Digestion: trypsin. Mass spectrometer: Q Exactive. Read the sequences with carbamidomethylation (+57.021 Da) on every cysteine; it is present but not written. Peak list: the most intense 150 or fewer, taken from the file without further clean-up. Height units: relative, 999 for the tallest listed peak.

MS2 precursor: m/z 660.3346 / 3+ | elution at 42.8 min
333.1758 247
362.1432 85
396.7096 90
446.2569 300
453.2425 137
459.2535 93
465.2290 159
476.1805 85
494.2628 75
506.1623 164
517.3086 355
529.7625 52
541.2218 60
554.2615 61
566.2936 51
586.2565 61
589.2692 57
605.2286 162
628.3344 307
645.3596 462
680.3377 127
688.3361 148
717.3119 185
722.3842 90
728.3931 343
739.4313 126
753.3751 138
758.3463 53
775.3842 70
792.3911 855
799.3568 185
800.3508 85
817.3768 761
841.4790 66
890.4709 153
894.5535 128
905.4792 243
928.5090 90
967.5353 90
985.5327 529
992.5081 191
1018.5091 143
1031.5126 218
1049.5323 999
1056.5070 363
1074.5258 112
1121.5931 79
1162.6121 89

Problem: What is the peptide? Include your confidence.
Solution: LVVM(ox)DNELGSLM(ox)QALEGK
How sure: 99%

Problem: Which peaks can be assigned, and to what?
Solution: {"333.1758": "y3", "446.2569": "y4", "453.2425": "y8++", "476.1805": "int VM(ox)DN", "628.3344": "y6-NH3", "645.3596": "y6", "688.3361": "b6", "728.3931": "y7-CH4SO", "753.3751": "b7-CH4SO", "792.3911": "y7", "799.3568": "b7-H2O", "817.3768": "b7", "841.4790": "y8-CH4SO", "905.4792": "y8", "928.5090": "y9-CH4SO", "985.5327": "y10-CH4SO", "992.5081": "y9", "1031.5126": "y10-H2O", "1049.5323": "y10", "1056.5070": "b10-H2O", "1074.5258": "b10", "1162.6121": "y11"}

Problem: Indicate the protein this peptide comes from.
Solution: Magnesium-chelatase subunit ChlH, chloroplastic (CHLH, Q9FNB0), residues 948 to 965 (shared; other genes: 1).

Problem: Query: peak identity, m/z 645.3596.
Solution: The annotation at m/z 645.3596 is y6, which stands for the last 6 residues (QALEGK), charge 1+.